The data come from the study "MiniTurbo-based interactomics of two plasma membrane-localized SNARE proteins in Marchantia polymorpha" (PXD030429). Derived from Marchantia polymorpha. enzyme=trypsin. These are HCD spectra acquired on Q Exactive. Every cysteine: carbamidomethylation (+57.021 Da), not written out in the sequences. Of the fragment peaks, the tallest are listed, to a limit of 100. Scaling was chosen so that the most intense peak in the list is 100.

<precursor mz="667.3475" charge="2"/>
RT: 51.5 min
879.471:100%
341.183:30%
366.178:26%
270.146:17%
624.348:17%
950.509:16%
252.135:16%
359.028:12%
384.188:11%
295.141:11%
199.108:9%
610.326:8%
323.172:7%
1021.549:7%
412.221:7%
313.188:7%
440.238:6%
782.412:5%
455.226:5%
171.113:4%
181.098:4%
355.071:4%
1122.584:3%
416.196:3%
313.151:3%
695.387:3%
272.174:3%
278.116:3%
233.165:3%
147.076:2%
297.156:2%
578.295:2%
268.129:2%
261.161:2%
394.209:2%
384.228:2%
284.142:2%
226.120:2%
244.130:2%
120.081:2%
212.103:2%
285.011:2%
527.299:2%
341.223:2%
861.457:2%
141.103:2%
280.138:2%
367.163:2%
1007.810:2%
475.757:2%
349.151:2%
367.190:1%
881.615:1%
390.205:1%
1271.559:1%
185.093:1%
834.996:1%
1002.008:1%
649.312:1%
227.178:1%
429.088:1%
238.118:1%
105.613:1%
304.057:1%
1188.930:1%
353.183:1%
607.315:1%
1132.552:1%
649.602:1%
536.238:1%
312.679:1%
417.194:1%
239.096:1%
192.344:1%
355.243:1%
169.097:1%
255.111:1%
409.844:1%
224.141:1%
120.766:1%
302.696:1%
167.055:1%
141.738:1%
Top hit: [Carbamyl]-APTAAPSAPPSAPR (0.85)
PTMs: carbamylation on the N-terminus; Molecular formula: C57H92N18O19; Calculated mass: 1332.6786 Da; Error: +1.4 ppm; Protein match: C-CAP/cofactor C-like domain-containing protein (AXG93_613s1030, A0A176VNS2); Protein positions: 251-264; Species: Marchantia polymorpha; Precursor neutral mass: 1332.680 Da; Order not shown by the fragments: P10-A12, P13-R14
Labelled peaks: 879.471 [y9]; 341.183 [internal PTAA]; 366.178 [b4-H2O]; 270.146 [internal PTA]; 624.348 [y6]; 950.509 [y10]; 252.135 [internal PTA-H2O]; 384.188 [b4]; 295.141 [b3-H2O]; 199.108 [internal PT]; 610.326 [y13²⁺]; 1021.549 [y11]; 440.238 [y9²⁺]; 782.412 [y8]; 455.226 [b5]; 171.113 [internal PT-CO]; 181.098 [internal PT-H2O]; 1122.584 [y12]; 313.151 [b3]; 695.387 [y7]; 272.174 [y2]; 226.120 [internal TAA-H2O]; 244.130 [internal TAA]; 212.103 [b2]; 527.299 [y5]; 861.457 [y9-H2O]; 141.103 [internal AP-CO]; 475.757 [y10²⁺]; 185.093 [internal PS]; 353.183 [internal PSAP]; 607.315 [y6-NH3]; 169.097 [internal AP]